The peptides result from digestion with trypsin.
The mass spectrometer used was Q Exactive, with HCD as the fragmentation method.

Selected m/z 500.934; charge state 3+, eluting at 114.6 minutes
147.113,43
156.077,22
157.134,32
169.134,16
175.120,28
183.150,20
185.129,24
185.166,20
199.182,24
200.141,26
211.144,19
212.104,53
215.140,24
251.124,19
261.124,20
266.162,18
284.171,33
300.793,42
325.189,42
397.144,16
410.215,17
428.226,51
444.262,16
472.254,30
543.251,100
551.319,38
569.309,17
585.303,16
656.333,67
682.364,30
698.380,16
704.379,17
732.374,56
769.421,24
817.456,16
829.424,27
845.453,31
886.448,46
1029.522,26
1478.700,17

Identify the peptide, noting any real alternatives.
* FPNLPYLIDGSHK (secure)

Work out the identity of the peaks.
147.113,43 y(1)
156.077,22 ?
157.134,32 ?
169.134,16 ?
175.120,28 ?
183.150,20 int(LP-CO)
185.129,24 ?
185.166,20 ?
199.182,24 ?
200.141,26 ?
211.144,19 int(LP)
212.104,53 int(PN)
215.140,24 ?
251.124,19 ?
261.124,20 int(PY)
266.162,18 y(2)-H2O
284.171,33 y(2)
300.793,42 ?
325.189,42 int(PNL)
397.144,16 int(DGSH)
410.215,17 y(4)-H2O
428.226,51 y(4)
444.262,16 a(4)
472.254,30 b(4)
543.251,100 y(5)
551.319,38 ?
569.309,17 b(5)
585.303,16 int(PNLPY)
656.333,67 y(6)
682.364,30 ?
698.380,16 ?
704.379,17 a(6)
732.374,56 b(6)
769.421,24 y(7)
817.456,16 a(7)
829.424,27 ?
845.453,31 b(7)
886.448,46 ?
1029.522,26 y(9)
1478.700,17 ?

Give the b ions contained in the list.
b4, b5, b6 and b7.

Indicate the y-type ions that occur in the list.
y1, y2, y4, y5, y6, y7 and y9.